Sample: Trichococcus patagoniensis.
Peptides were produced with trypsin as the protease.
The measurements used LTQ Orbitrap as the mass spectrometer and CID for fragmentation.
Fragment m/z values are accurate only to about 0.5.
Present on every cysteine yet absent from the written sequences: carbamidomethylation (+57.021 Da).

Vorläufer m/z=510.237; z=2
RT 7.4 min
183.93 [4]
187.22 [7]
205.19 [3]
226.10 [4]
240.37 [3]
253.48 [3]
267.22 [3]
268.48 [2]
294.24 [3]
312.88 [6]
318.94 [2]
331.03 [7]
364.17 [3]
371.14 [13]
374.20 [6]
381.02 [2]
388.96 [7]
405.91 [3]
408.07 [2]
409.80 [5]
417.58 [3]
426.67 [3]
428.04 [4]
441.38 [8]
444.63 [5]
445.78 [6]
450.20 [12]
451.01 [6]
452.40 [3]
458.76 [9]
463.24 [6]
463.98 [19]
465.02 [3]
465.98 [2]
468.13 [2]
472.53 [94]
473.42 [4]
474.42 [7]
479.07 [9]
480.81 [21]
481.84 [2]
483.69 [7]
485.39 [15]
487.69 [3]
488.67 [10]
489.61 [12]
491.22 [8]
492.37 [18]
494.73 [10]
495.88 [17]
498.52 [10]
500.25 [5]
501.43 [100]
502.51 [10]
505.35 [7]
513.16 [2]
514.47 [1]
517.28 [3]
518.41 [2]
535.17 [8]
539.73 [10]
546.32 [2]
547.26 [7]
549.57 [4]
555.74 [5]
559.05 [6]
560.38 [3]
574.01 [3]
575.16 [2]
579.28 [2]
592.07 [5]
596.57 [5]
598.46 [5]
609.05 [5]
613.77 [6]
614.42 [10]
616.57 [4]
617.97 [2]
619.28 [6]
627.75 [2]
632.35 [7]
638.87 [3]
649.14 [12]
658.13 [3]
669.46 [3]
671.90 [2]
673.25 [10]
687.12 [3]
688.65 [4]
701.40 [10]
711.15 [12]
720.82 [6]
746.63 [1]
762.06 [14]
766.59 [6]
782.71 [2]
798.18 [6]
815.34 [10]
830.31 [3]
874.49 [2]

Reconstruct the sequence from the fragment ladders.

For the precursor at m/z 510.237 in charge state 2+, the neutral mass is 1018.459 Da.

Reading the y ions from the C-terminus, with water plus a proton (19.018) as the start:
y 205.19: +186.17 = possibly W, or A + D, or E + G, or S + V
y 318.94: +113.75 = N
y 535.17: +216.23 = possibly D + T, or E + S
y 649.14: +113.97 = a gap consistent with N, or G + G
y 762.06: +112.92 = L/I
Delta mass, final y ion to intact peptide (MH+): 257.41 = possibly A + W, or C(+57.02) + P, or E + K/Q, or R + T

Here is the b series, read from the N-terminus and starting from a proton (1.007):
b 371.14: +370.13 = a gap, not read here
b 485.39: +114.25 = a gap consistent with N, or G + G
b 614.42: +129.03 = E
b 701.40: +86.98 = S
b 815.34: +113.94 = N
Interval from the last b ion to the full peptide (MH+ less H2O): 186.12 = possibly W, or A + D, or E + G, or S + V

These singly charged ions give only part of the sequence: [gap 257.41]L[gap 114.25]ESN[gap 186.17]. L = Leu or Ile.

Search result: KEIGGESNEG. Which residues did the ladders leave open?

257.41 Da is KE, whose residues add up to 257.138.
114.25 Da is GG, whose residues add up to 114.043.
186.17 Da is EG, whose residues add up to 186.064.
Whole peptide: calculated 1018.457 Da, measured 1018.459.

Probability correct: 0.99
Peak labels: 205.19 = y2; 318.94 = y3; 371.14 = b3; 472.53 = b9++; 485.39 = b5; 501.43 = parent-H2O++; 535.17 = y5; 614.42 = b6; 649.14 = y7; 701.40 = b7; 762.06 = y8; 815.34 = b8